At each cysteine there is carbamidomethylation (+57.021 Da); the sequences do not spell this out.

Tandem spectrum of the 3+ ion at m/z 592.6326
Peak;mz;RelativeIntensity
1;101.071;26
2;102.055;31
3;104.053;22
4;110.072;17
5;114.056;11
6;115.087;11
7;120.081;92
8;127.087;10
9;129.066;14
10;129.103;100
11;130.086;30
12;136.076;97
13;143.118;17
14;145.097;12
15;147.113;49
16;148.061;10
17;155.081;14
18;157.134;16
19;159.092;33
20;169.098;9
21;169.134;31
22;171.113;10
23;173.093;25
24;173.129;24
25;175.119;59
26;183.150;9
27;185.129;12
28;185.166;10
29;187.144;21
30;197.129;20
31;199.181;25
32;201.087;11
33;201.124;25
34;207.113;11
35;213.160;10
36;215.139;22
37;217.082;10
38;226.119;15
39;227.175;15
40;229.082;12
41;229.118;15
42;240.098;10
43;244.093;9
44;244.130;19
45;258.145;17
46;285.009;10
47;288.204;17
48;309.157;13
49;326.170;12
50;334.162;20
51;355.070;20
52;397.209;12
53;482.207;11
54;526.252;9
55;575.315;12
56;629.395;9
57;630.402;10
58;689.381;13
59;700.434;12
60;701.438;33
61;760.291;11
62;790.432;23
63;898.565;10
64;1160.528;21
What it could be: {"QQNEMEILTAQLTEK": "very likely"}
Mods: none
Formula: C74H126N20O28S
Monoisotopic mass: 1774.8771 Da
Precursor error: -0.6 ppm
Share of listed intensity explained: 25%
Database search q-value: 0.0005
Species: Homo sapiens
Ion assignments: 147.113 -> y1 +K | 689.381 -> y6 | 790.432 -> y7 +T | 760.291 -> b6 | 129.103 -> y1-H2O | 130.086 -> y1-NH3 | 258.145 -> y2-H2O | 240.098 -> b2-NH3 | 482.207 -> b4-H2O | 101.071 -> a1 | 102.055 -> imm. E | 104.053 -> imm. M

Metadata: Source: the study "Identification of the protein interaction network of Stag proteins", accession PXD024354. Sample origin: Homo sapiens. Sample conditions: strain: HCT116 RAD21-mAID-mClover OsTIR1; material: chromatin-bound protein immunoprecipitate. Peptides were produced with trypsin as the protease. The experiment used Q Exactive as its mass spectrometer. Fragment peaks have been charge-reduced to 1+ wherever their charge could be determined.